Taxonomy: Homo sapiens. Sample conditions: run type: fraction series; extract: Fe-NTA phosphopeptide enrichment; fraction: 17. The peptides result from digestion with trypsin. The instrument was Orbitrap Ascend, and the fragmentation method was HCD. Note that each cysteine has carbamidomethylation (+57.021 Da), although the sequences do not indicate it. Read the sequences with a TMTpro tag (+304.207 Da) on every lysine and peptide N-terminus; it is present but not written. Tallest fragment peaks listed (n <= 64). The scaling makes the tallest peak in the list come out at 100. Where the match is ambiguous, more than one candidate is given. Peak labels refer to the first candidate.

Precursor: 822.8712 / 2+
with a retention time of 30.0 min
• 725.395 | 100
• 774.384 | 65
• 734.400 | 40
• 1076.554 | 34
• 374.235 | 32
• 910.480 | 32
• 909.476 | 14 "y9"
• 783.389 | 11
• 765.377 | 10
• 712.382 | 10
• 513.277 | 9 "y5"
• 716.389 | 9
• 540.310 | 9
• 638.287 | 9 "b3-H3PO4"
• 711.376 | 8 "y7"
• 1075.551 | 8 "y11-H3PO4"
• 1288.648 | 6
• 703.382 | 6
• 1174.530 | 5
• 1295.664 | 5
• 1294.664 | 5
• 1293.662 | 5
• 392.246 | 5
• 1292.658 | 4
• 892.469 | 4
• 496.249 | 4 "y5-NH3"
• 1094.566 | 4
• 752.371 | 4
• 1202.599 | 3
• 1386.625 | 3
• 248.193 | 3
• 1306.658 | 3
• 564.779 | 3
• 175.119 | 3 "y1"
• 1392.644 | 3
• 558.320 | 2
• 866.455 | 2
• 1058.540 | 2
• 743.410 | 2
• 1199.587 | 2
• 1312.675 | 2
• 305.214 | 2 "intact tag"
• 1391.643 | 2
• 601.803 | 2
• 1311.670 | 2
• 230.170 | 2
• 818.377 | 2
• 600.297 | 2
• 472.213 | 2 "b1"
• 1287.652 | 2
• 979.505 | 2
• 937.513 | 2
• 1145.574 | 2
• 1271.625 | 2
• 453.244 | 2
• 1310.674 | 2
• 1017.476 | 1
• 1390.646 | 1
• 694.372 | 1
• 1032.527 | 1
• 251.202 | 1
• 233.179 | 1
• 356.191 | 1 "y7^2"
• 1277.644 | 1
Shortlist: {"S[Phospho]PS[Phospho]PTPTPGPSR": "90%"}
Mods: phosphorylation on S1 and phosphorylation on S3
Formula: C58[13C]7H108N16[15N]2O27P2
Precursor mass error: -0.2 ppm
Intensity explained: 11%
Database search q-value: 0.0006
Protein: Histone H3-like centromeric protein A (CENPA, P49450)
Position in protein: 17-28
Precursor neutral mass: 1643.728 Da